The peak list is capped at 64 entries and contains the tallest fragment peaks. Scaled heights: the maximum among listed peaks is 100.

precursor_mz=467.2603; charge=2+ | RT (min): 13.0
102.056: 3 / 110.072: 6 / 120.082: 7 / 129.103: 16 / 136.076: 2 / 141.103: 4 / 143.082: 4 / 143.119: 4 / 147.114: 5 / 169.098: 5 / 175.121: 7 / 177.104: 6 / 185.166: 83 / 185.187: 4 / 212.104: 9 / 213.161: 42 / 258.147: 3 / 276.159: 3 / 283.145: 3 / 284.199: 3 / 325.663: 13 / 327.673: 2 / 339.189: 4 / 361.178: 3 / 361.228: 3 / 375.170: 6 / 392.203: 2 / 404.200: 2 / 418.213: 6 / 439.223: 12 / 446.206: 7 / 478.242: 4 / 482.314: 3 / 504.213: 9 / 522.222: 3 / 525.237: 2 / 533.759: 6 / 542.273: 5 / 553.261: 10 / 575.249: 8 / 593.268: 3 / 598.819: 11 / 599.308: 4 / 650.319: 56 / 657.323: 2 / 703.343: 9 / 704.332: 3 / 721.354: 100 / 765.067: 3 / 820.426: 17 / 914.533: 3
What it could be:
1. LVAPNYEK - almost certain
PTMs: none
Elemental formula: C43H68N10O13
Monoisotopic mass: 932.4967 Da
Precursor mass error: +10.0 ppm
Intensity explained: 79%
Cleavages seen: 7 of 7
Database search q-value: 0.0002
Observed mass: 932.506 Da
Residues the ladder does not order: none
Annotation:
- 102.06: imm(E)
- 129.10: y1-H2O+
- 136.08: imm(Y)
- 141.10: internal AP-CO
- 147.11: y1+
- 169.10: internal AP
- 185.17: a2+
- 212.10: internal PN
- 213.16: b2+
- 258.15: y2-H2O+
- 276.16: y2+
- 283.15: internal APN
- 284.20: b3+
- 325.66: y5++
- 361.18: y6++
- 375.17: internal PNY
- 439.22: y3+
- 446.21: internal APNY
- 504.21: internal PNYE
- 553.26: y4+
- 650.32: y5+
- 703.34: y6-H2O+
- 704.33: y6-NH3+
- 721.35: y6+
- 820.43: y7+

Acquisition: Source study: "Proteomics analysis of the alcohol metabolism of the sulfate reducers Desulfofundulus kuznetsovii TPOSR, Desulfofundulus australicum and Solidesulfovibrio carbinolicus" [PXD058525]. The sample: material: cells; genotype: wild type; treatment: electron donor: ethanol; dose: 20 mM; medium: sulfate basal medium with cobalt and vitamin B12; time: mid-exponential phase. Proteins were subjected to digestion with trypsin. Recorded with HCD fragmentation (instrument: Orbitrap Exploris 480).